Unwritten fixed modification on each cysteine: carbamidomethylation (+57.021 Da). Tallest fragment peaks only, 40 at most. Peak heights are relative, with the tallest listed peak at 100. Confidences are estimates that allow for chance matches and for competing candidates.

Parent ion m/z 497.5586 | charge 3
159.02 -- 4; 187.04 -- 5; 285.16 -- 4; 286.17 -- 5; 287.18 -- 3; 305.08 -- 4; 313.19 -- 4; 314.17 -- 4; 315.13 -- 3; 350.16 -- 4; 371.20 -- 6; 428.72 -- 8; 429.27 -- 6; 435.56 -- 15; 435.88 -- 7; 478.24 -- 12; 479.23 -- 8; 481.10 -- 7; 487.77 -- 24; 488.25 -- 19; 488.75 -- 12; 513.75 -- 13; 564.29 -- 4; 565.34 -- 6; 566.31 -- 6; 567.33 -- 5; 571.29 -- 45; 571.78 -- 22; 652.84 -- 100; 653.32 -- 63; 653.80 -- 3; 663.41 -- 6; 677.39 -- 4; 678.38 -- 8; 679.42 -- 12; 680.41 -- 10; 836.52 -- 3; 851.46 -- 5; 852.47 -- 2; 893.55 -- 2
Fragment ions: {"371.20": "y(6)++", "428.72": "y(7)++", "478.24": "y(8)++", "513.75": "y(9)++", "571.29": "y(10)++", "652.84": "y(11)++", "435.56": "y(11)+++", "187.04": "b(2)+", "350.16": "b(3)+", "679.42": "y(12)-H2O++", "488.25": "b(9)-H2O++", "159.02": "a(2)+"}
Top candidate: DAYDAVDSREGHR (99%)
Elemental formula: C60H91N21O24 | Precursor mass error: -0.4 ppm | Share of listed intensity explained: 50% | Cleavages seen: 6 of 12 | Order taken from the database: D1-A2, S8-R13

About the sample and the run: Source organism: Acidithiobacillus caldus. Conditions of this sample: material: planktonic cells. Peptides were generated by digestion with trypsin. Spectra from LTQ Orbitrap Elite. Expect fragment mass errors of up to 0.5 m/z.